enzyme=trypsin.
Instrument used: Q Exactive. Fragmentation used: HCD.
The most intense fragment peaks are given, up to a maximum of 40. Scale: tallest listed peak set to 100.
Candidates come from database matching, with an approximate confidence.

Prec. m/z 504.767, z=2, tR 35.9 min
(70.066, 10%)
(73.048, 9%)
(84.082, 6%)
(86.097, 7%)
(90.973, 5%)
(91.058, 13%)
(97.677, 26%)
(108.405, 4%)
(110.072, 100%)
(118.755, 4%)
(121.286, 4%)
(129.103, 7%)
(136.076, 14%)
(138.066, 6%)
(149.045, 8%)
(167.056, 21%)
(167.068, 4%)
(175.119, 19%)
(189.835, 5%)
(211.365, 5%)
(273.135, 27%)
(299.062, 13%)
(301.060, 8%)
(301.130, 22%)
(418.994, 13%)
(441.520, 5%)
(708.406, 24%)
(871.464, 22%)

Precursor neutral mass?
It comes to 1007.519 Da, via (m/z − 1.00728) × 2.

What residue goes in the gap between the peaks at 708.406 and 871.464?
The difference is 163.058, which corresponds to tyrosine (Y), residue mass 163.063.

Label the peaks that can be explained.
y1 +R	175.12
y5	708.41
y6 +Y	871.46
b2 +HY	301.13
a2	273.14
K-NH3 immonium	84.08
L/I immonium	86.10
H immonium	110.07
Y immonium	136.08

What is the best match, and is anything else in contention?
HYYELKR
How sure: 98%

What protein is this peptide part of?
Uncharacterized protein (LtaPh_1500700, A0A640KBX9, Leishmania tarentolae), residues 128 to 134.

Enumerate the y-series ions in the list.
y1, y5 and y6.